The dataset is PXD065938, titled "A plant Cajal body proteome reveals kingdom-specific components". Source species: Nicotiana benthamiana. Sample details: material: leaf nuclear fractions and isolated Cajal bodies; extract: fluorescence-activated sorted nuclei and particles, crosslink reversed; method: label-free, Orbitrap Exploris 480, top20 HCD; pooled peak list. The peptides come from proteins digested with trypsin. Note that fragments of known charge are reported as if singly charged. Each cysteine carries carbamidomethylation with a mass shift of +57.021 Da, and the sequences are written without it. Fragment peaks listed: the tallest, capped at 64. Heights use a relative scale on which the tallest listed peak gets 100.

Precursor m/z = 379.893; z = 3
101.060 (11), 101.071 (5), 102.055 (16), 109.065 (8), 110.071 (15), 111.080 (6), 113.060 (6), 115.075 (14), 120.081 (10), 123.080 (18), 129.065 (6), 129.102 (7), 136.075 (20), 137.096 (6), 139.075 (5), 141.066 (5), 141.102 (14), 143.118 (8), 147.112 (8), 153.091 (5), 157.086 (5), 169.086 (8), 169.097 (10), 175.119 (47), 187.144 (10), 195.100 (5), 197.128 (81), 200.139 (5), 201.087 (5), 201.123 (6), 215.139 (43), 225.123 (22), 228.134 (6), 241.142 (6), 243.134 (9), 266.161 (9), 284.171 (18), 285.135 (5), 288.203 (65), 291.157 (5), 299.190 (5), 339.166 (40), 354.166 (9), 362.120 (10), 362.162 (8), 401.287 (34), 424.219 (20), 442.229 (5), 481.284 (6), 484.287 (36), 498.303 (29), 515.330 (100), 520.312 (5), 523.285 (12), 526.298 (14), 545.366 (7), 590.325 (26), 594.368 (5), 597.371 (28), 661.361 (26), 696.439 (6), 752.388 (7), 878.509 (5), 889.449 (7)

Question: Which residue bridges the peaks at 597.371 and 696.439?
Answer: Peak-to-peak difference 99.068; matches valine (V), residue mass 99.068.

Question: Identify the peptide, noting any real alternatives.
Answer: QLEAVLSIHK (confidence 99%)

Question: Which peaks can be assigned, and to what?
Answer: 484.287: y4, 597.371: y5, 225.123: b2-NH3, 424.219: b4-H2O, 284.171: y2, 102.055: Imm-E, 110.071: Imm-H, 523.285: b5-H2O, 354.166: b3-NH3, 266.161: y2-H2O, 147.112: y1, 129.102: y1-H2O, 696.439: y6, 442.229: b4, 878.509: y8-H2O, 299.190: y5^2+, 101.071: a1

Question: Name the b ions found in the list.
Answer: b4.

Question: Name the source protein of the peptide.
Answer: Nuclear pore protein (LOC104242925, A0A1U7Y305, Nicotiana sylvestris), residues 757 to 766 (shared; other genes: 4).